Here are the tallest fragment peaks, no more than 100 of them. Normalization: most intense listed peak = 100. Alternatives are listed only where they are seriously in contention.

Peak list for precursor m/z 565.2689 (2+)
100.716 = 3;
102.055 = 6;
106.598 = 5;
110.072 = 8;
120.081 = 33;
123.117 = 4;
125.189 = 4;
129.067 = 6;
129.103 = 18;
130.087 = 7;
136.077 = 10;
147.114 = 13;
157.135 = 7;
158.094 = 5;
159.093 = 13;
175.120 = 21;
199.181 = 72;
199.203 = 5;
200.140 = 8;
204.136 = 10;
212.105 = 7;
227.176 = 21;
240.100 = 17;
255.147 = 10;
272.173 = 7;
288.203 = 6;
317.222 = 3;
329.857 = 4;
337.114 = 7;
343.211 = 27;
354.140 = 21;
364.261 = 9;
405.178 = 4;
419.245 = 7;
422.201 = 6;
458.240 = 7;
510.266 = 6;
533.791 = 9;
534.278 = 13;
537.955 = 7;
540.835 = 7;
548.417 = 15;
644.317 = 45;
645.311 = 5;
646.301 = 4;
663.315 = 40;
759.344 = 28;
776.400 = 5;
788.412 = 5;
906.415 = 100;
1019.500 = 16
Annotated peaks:
y1 175.12
y2 288.20
y3 419.25
y5 663.32
y6 776.40
b2 240.10
b3 354.14
y1-17 158.09
b3-17 337.11
a2 212.11
Imm-E 102.06
Proposed peptides:
- (-17.03)-QQNIEDMLR	0.90
Modified residues: cyclisation to pyroglutamate on the N-terminus | Precursor mass error: -0.1 ppm | Share of listed intensity explained: 19% | Source protein: Mitochondrial ATPase complex subunit ATP10 (ATP10, P18496) | Taxon: Saccharomyces cerevisiae | Measured neutral mass: 1128.523 Da

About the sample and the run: Sample origin: Saccharomyces cerevisiae. Experimental condition: material: mitochondria; genotype: fmp40 deletion; method: Orbitrap Exploris 480, DDA positive mode. For digestion, trypsin was used. The technique used to fragment the peptides was HCD.